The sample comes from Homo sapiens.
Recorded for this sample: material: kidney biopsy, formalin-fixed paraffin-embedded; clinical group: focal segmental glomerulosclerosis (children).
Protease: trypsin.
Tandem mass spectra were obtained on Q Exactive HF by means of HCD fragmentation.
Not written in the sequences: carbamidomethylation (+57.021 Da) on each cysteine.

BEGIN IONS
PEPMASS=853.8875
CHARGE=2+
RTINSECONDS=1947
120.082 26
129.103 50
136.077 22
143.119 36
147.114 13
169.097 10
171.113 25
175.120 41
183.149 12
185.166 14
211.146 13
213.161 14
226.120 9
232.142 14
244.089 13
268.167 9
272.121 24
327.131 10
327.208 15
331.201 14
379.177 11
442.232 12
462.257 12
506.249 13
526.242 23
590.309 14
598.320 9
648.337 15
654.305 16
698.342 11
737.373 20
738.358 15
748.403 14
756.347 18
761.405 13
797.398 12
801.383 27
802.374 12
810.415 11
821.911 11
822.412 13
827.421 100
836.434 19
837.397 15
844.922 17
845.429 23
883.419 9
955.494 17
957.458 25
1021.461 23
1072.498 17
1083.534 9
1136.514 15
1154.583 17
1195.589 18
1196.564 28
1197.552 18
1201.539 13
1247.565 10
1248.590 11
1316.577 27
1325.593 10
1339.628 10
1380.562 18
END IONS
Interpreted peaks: 175.120 y1 +R, 232.142 y2 +G, 379.177 y3 +M[Oxidation], 526.242 y4 +F, 654.305 y5 +Q, 801.383 y6 +F, 1021.461 y8 +GY, 1380.562 y11 +DED, 171.113 b2 +GI, 327.208 b3 +K[Formyl], 442.232 b4 +D, 590.309 y5-CH4SO, 737.373 y6-CH4SO, 957.458 y8-CH4SO, 1072.498 y9-CH4SO, 1201.539 y10-CH4SO, 143.119 a2, 120.082 immonium F, 136.077 immonium Y
First choice: GIK[Formyl]DEDGYFQFM[Oxidation]GR (tentative, 60%); [Formyl]-GIKDEDGYFQFM[Oxidation]GR (doubtful, 30%)
Too few site-determining ions to place the modification firmly.
Measured neutral mass: 1705.760 Da